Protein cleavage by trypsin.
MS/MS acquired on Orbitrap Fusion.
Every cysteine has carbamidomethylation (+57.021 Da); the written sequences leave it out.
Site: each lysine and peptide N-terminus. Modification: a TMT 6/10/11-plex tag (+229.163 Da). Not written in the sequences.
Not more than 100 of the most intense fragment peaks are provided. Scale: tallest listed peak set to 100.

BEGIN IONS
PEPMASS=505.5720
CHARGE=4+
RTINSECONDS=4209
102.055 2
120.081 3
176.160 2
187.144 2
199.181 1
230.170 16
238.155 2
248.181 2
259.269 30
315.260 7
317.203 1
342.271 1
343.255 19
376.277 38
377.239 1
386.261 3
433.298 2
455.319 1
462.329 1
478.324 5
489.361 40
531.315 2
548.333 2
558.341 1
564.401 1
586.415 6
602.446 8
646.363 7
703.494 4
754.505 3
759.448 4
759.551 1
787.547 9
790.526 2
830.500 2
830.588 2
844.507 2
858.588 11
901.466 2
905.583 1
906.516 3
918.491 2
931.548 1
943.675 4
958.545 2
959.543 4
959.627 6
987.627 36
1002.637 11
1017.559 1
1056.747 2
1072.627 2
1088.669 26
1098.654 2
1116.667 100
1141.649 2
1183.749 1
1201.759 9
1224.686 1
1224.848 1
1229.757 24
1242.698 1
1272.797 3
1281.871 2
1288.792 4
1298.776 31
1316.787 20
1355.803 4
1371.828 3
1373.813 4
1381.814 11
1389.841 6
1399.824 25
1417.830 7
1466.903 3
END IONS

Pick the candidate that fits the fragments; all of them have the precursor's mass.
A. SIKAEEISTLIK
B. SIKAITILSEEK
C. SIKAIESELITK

The peptide is SIKAEEISTLIK (A).

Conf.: very strong
Fragment assignments:
| m/z | ion |
|---|---|
| 102.055 | imm E |
| 230.170 | whole tag |
| 317.203 | b1 |
| 376.277 | y1 |
| 489.361 | y2 |
| 602.446 | y3 |
| 703.494 | y4 |
| 759.551 | a3 |
| 787.547 | b3 |
| 790.526 | y5 |
| 830.588 | a4 |
| 858.588 | b4 |
| 959.627 | a5 |
| 987.627 | b5 |
| 1088.669 | a6 |
| 1098.654 | b6-H2O |
| 1116.667 | b6 |
| 1201.759 | a7 |
| 1229.757 | b7 |
| 1288.792 | a8 |
| 1298.776 | b8-H2O |
| 1316.787 | b8 |
| 1389.841 | a9 |
| 1399.824 | b9-H2O |
| 1417.830 | b9 |